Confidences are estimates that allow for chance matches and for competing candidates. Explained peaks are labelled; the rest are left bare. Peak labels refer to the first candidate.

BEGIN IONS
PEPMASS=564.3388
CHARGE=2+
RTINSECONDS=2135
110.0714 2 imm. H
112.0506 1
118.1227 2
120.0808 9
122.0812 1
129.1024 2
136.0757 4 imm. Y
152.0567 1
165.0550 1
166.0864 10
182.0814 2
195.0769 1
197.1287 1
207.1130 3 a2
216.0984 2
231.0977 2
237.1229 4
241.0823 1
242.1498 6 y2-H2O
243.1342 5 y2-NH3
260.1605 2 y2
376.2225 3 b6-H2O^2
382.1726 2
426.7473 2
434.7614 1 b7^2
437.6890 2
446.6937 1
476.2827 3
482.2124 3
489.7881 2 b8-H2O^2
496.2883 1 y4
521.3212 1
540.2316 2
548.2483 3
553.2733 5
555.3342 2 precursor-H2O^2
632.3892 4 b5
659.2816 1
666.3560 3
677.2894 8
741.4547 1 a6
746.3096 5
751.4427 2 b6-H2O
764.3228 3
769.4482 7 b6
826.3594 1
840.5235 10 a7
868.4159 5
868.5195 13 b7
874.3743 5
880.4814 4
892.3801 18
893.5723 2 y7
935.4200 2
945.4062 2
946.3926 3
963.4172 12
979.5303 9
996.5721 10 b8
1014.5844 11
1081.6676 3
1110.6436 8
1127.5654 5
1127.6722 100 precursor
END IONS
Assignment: AYIRKHVQL 98%
Molecular formula: C52H86N16O12
Precursor mass error: +1.7 ppm
Matched intensity: 51%
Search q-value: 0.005
Protein match: Aromatic-L-amino-acid decarboxylase (DDC, P20711)
Residues: 376-384
Observed mass: 1126.663 Da

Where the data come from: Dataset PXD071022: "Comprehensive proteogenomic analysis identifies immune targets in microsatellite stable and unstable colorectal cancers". Taxon: Homo sapiens. Sample conditions: material: primary tumor tissue (sigmoid colon); clinical group: colon adenocarcinoma; extract: HLA class I peptides (W6/32 immunoprecipitation). Note that the peptides were measured with no protease digestion. Mass spectrometer used: Orbitrap Ascend.